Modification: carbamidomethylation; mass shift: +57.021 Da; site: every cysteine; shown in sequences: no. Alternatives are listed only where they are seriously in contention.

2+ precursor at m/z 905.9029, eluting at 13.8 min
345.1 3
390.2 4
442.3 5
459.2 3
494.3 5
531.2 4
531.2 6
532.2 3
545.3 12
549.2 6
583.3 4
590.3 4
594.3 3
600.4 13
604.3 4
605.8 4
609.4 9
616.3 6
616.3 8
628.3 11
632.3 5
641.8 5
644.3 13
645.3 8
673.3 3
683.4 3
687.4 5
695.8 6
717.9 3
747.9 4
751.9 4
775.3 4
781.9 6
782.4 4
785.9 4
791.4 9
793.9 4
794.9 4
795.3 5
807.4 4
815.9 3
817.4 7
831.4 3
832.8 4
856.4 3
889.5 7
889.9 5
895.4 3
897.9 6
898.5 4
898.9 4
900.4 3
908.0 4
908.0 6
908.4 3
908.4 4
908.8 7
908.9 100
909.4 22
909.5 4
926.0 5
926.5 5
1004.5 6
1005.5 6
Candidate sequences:
  VSDDNLYDDSSPLQDK [probable]
Modified residues: none | Calculated mass: 1809.7905 Da | Precursor mass error: +0.4 ppm | Backbone bonds with an ion: 7 of 15 | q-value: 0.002 | Protein match: 1-phosphatidylinositol 3-phosphate 5-kinase FAB1 (FAB1, P34756) | Neutral mass: 1809.791 Da | Cleavage: one end was not made by the enzyme | Stretches of unproven order: V1-N5, D9-S10, P12-L13, Q14-K16
Labelled peaks:
ion	m/z
y3	390.2
b5	531.2
y5-NH3	583.3
y5	600.4
a6	616.3
b6	644.3
y6	687.4
b7	807.4
y8	889.5
y9	1004.5

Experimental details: Sample source (organism): Saccharomyces cerevisiae. Recorded for this sample: strain: BY4741; material: isolated vacuoles; genotype: vps35 deletion; time: stationary phase. Proteolytic enzyme: trypsin. The fragment scans are low resolution (about ±0.5 m/z).